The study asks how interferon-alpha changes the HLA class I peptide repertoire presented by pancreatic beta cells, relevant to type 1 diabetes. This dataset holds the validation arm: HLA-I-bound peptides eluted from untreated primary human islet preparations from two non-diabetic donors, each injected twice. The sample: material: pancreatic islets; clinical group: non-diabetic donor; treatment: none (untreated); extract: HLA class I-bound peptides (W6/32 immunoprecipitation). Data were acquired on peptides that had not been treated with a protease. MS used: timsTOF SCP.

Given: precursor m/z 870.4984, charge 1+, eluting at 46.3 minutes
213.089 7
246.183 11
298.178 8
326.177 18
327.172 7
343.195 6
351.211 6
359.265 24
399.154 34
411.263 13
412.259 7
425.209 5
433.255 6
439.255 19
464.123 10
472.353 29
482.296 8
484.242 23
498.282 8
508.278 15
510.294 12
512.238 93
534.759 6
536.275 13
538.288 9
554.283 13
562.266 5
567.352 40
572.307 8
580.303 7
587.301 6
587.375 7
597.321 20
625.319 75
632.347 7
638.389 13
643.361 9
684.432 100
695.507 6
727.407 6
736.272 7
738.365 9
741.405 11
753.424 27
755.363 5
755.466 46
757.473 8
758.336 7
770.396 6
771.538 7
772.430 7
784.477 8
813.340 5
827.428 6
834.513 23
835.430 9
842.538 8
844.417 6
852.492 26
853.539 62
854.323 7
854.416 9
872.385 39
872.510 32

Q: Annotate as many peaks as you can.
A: 213.089: int. PD | 246.183: y2 | 326.177: int. PDL | 359.265: y3 | 399.154: b4 | 439.255: int. PDLL | 472.353: y4 | 484.242: a5 | 512.238: b5 | 567.352: int. PDLLK | 587.375: y5 | 597.321: a6 | 625.319: b6 | 684.432: y6 | 753.424: b7 | 755.466: y7 | 852.492: precursor-H2O

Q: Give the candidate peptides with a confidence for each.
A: DAPDLLKV 99%

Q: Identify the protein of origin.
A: Sodium-dependent phosphate transport protein 2B (SLC34A2, O95436), residues 259 to 266.